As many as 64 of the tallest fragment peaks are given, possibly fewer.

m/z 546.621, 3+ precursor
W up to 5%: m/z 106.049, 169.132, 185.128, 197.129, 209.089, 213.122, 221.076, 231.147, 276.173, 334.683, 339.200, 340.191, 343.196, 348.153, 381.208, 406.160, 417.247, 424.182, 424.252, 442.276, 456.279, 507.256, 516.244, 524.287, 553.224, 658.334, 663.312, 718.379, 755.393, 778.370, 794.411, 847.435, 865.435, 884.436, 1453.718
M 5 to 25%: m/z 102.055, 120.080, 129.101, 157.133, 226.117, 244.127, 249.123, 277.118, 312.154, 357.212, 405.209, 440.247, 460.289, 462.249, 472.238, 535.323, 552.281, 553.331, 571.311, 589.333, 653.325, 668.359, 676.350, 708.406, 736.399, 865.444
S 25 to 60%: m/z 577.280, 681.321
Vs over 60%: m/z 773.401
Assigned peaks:
ion	m/z
y1 +S	106.05
y2 +D	221.08
y4 +KL	462.25
y5 +D	577.28
y6 +V	676.35
y7 +P	773.40
y11^2	663.31
y12 +K	1453.72
b2 +AI	185.13
b4 +KF	460.29
b5 +E	589.33
b6 +F	736.40
b7 +E	865.44
y6-H2O	658.33
y7-H2O	755.39
y8-H2O	884.44
b4-H2O	442.28
b7-H2O	847.44
a2	157.13
a6	708.41
int PV-CO	169.13
int PV	197.13
int DK	244.13
int FE-CO	249.12
int FE	277.12
int PVD	312.15
int VDK	343.20
int DKL	357.21
int KFE	405.21
int EFE	406.16
int FEF	424.18
int PVDK	440.25
int VDKL	456.28
int DKLD	472.24
int KFEF	552.28
int FEFE	553.22
int PVDKL	553.33
int PVDKLD	668.36
E immonium	102.06
F immonium	120.08
Possible peptides:
#1 AIKFEFEPVDKLDS | 0.99
Formula: C76H116N16O24
Calculated mass: 1636.8348 Da
Share of listed intensity explained: 77%
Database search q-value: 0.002
Observed mass: 1636.841 Da

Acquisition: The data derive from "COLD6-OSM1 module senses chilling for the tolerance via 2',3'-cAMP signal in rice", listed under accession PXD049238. The sample material stems from Oryza sativa. Three-leaf seedlings treated 1 h at 4 °C; total protein extracted, anti-GFP co-immunoprecipitation with protein A/G beads, SDS-PAGE; LC-MS/MS on TripleTOF 5600. Sample conditions: material: seedlings; genotype: COLD6ind-GFP transgenic; treatment: chilling 4 °C; time: 1 h chilling, three-leaf stage; extract: anti-GFP immunoprecipitate. For digestion, trypsin was used. The instrument was TripleTOF 5600.